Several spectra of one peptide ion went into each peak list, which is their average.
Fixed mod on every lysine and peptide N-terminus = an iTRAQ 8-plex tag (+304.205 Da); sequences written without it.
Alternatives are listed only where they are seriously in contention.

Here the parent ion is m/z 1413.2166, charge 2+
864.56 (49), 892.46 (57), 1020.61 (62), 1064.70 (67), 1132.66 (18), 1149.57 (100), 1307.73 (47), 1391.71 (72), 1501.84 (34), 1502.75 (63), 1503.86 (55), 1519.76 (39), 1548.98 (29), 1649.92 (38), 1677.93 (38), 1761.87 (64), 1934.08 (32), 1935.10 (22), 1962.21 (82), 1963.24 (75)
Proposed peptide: VSPYIAELEQLEEQAQQEGFGR
Estimated confidence: probable
PTMs: only the fixed ones
Calculated monoisotopic mass: 2824.4186 Da
Share of listed intensity explained: 67%
From protein: Ribonuclease TUDOR 2 (TSN2, Q9FLT0)
Protein positions: 129-150
Organism: Arabidopsis thaliana
Stretches of unproven order: V1-I5, A6-E7, L8-E9, L11-E12, A15-R22
Assigned peaks:
y10	1149.57
y12	1391.71
b7	1064.70
y15	1761.87
y13-NH3	1502.75
y9	1020.61
y8	892.46
y13-NH3 M+1	1503.86
b5	864.56
y13	1519.76
b14	1934.08
b14 M+1	1935.10
y10-NH3	1132.66

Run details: Sample species: Arabidopsis thaliana. The data were collected using CID fragmentation. The fragment scans are low resolution (about ±0.5 m/z).